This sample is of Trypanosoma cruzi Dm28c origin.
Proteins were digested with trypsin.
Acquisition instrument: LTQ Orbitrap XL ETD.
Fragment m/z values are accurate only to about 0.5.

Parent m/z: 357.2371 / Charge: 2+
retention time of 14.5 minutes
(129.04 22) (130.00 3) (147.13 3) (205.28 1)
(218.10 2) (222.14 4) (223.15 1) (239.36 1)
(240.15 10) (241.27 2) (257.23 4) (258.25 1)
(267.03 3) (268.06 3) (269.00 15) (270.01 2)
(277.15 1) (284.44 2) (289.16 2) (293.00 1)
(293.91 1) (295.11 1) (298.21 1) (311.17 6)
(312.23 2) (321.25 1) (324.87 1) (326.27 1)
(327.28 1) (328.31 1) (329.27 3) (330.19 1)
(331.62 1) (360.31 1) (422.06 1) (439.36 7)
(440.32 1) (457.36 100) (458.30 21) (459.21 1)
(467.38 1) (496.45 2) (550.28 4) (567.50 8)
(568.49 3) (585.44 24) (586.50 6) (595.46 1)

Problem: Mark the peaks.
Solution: 147.13 = y1, 218.10 = y2, 457.36 = y5, 585.44 = y6, 257.23 = b2, 567.50 = b6, 129.04 = y1-H2O, 439.36 = y5-H2O, 240.15 = b2-NH3, 550.28 = b6-NH3, 458.30 = y5 isotope, 586.50 = y6 isotope

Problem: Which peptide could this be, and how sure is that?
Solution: KKPAAAK
Est. probability: 99%

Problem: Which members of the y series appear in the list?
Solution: y1, y2, y5 and y6.